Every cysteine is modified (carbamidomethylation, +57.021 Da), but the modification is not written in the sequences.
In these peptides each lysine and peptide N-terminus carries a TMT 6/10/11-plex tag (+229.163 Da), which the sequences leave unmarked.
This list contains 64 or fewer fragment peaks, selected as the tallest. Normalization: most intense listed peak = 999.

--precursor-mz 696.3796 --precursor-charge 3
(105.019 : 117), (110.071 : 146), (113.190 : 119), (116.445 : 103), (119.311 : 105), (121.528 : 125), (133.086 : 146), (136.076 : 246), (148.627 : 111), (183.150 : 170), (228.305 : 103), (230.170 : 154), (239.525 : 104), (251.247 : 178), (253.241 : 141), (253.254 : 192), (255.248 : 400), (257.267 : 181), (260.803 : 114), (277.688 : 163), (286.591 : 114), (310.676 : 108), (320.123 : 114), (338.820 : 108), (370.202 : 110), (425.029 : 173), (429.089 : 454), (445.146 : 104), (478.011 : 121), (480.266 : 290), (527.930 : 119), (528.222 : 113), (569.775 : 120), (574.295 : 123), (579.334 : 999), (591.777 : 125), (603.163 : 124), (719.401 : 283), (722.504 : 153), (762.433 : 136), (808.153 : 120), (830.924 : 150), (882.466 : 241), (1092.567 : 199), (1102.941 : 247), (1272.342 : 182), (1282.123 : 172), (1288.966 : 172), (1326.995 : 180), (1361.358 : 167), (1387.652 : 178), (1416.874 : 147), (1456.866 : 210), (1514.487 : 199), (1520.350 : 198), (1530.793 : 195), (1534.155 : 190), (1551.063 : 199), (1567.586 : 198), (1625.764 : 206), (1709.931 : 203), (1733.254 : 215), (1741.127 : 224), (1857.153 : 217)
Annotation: 719.401 (y7), 882.466 (y8), 480.266 (b2), 579.334 (b3), 1092.567 (b8), 136.076 (Y immonium), 230.170 (intact tag)
Call: SYVPLTSDIYSSILSGR
P(correct): 0.75
Alternatives: none of these 0.25
Neutral mass: 2086.117 Da

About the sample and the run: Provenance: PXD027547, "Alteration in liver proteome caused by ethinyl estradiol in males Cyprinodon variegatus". Material from Cyprinodon variegatus was analysed. Sample conditions: run type: fraction series; material: liver; sex: male; TMT mix: 5 ethinyl estradiol 100 ng/L pools and 5 solvent control (DMSO) pools; time: 7 days exposure. Proteolysis was carried out with trypsin. Run on LTQ Orbitrap Elite.